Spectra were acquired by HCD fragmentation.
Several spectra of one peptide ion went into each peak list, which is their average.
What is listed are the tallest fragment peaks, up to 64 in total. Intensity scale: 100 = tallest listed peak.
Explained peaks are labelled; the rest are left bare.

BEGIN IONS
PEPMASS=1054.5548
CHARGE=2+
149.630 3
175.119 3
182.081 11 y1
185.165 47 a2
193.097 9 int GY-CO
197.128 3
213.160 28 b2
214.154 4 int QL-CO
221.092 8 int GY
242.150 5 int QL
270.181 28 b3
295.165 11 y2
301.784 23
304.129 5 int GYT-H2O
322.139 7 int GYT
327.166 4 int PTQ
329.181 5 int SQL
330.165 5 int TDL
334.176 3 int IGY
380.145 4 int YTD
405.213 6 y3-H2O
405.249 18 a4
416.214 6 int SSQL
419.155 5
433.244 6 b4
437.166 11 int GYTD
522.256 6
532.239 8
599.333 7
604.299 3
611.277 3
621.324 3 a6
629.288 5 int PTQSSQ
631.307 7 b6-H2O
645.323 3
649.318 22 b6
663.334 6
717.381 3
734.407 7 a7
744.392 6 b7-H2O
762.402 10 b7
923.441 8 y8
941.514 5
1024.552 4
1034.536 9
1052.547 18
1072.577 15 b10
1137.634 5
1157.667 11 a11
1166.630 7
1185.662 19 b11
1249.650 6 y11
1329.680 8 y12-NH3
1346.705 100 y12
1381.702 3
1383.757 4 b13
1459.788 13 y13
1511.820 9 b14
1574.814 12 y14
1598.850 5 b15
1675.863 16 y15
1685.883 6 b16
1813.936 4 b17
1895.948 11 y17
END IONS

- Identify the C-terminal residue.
  Y, tyrosine.

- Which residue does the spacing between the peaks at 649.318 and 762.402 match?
  Spacing 113.084 -> leucine or isoleucine (L/I), residue mass 113.084.

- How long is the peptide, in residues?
  The peptide has 19 residues.

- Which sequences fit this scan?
  VIGYTDLPGRLPTQSSQLY
Estimated probability: 99%

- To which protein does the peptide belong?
  NAD(P) transhydrogenase subunit alpha (pntA, P07001), residues 309 to 327.

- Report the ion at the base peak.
  m/z 1346.705, ion y12, the last 12 residues (PGRLPTQSSQLY), charge 1+.

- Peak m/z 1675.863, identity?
  The ion observed at m/z 1675.863 is y15. It represents the last 15 residues (TDLPGRLPTQSSQLY), charge 1+.

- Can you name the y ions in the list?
  y1, y2, y8, y11, y12, y13, y14, y15 and y17.